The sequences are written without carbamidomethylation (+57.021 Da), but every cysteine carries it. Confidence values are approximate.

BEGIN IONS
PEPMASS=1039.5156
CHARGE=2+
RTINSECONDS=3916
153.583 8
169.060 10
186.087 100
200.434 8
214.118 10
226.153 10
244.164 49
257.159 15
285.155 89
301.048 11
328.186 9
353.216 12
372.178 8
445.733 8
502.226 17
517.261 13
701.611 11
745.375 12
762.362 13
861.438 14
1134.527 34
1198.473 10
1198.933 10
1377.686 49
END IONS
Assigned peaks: {"b2-NH3": 169.06, "b2": 186.09, "internal NV": 214.12, "y2-H2O": 226.15, "y2": 244.16, "a3": 257.16, "b3": 285.16, "internal VID": 328.19, "y5": 517.26, "y7": 745.38, "y13": 1377.69}
Sequences that fit:
- ANVIDSTPGTYTIEVTGDPK (0.90)
Mods: none; Chemical formula: C90H144N22O34; Precursor error: -2.3 ppm; Explained intensity: 69%; Source protein: Acetolactate synthase small subunit (ilvH, A0A0K2G8V2); Residues: 110-129; Taxon: Nitrospira moscoviensis

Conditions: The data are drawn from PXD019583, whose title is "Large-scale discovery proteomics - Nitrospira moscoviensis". Sample: Nitrospira moscoviensis. The sample: run type: fraction series; strain: M-1; genome: NZ_CP011801.1; material: cells; medium: NOB mineral salts medium with nitrite; setting: membrane bioreactor, steady state; extract: soluble protein fraction, high pH reversed-phase fractionated; fraction: high pH fraction 8. Digestion was done with trypsin. Mass spectrometer: Q Exactive.